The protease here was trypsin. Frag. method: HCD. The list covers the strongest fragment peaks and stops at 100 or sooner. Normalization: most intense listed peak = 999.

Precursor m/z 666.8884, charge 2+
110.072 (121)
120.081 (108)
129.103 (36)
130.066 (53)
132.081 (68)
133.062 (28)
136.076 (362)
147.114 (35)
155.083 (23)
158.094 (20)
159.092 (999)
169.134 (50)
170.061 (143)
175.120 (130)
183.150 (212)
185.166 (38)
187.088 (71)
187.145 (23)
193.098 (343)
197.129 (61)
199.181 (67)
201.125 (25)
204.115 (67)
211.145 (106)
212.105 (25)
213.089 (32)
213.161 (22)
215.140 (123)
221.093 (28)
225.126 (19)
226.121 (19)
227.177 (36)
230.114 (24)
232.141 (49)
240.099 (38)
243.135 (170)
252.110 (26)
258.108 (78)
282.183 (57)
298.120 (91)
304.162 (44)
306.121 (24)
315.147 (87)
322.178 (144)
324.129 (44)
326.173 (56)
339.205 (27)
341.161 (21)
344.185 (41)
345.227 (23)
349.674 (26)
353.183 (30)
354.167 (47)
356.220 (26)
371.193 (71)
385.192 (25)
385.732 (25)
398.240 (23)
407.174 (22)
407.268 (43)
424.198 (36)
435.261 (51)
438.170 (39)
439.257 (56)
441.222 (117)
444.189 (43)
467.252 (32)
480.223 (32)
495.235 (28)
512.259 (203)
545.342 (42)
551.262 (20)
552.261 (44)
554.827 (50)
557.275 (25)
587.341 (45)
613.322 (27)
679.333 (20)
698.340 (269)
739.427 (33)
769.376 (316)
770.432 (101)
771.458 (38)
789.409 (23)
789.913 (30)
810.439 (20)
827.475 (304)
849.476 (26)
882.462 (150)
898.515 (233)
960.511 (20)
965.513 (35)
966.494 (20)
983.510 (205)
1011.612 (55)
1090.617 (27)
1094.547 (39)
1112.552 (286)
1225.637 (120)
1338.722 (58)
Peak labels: y1 at 175.120; y2 at 232.141; y3 at 345.227; y5 at 545.342; y7²⁺ at 385.732; y8 at 827.475; y9 at 898.515; y10 at 1011.612; y11²⁺ at 554.827; b2 at 225.126; b3 at 322.178; b4 at 435.261; y1-NH3 at 158.094; y8-NH3 at 810.439; b3-H2O at 304.162; b8-H2O at 770.432; a2 at 197.129
Sequence: (pyro)-QIPLAGPQSIIGR (0.99)
Modified residues: cyclisation to pyroglutamate on the N-terminus; Formula: C60H101N17O17; Monoisotopic mass: 1331.7561 Da; Mass error: +4.6 ppm; Intensity explained: 17%; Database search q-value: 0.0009
Probable co-eluting peptide: LELQEVVDFLK, charge 2, m/z 666.88; its peaks: y1 at 147.114; b2 at 243.135; b3 at 356.220; y3 at 407.268; b5 at 613.322; y7 at 849.476; y9 at 1090.617